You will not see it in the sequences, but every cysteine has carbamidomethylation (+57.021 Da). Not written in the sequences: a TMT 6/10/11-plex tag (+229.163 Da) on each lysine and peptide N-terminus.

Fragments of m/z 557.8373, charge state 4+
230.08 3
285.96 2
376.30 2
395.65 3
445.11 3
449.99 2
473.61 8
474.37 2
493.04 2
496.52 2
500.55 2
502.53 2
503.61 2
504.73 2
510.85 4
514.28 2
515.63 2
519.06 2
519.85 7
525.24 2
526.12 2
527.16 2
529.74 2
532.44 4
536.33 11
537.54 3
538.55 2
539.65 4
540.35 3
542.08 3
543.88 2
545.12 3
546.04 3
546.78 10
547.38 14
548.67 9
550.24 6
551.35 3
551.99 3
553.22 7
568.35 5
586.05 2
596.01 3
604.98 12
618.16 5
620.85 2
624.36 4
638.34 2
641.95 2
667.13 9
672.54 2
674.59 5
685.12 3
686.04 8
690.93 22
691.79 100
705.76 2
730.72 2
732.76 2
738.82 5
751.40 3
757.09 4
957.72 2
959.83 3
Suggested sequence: FSVSTLRDFGVGKK
Certainty: near certain
Mods: only the fixed ones
Molecular formula: C94[13C]12H173N22[15N]3O26
Theoretical neutral mass: 2227.3297 Da
Share of listed intensity explained: 12%
Bonds covered: 5 of 13
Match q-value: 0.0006
Protein: Cytochrome P450 2D26 (Cyp2d26, P10634)
Species: Rattus norvegicus
Neutral mass: 2227.320 Da
Labelled peaks:
| m/z | ion |
|---|---|
| 376.30 | y1 |
| 510.85 | b7 2+ |
| 547.38 | y6 2+ |
| 568.35 | b8 2+ |
| 604.98 | y7 2+ |
| 641.95 | b9 2+ |
| 751.40 | b5 |

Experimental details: Sample organism: Rattus norvegicus. Rats were fed a choline-deficient L-amino acid-defined (CDAA) diet with cholesterol to induce NASH or a choline-supplemented (CSAA) control diet, and liver and plasma were profiled by TMT proteomics at 12 weeks to find fibrosis-predictive plasma biomarkers. Healthy and diseased animals were distributed equally across TMT plexes, and the results were integrated with liver RNA-Seq and histology. The sample: strain: Han Wistar (RjHan:WI); time: 12 weeks on diet; diet: CDAA and CSAA animals mixed in one TMT plex. Digest: trypsin. Fragmentation: CID; instrument: Orbitrap Fusion Lumos. Fragments were measured at unit resolution, so match them within 0.5 m/z.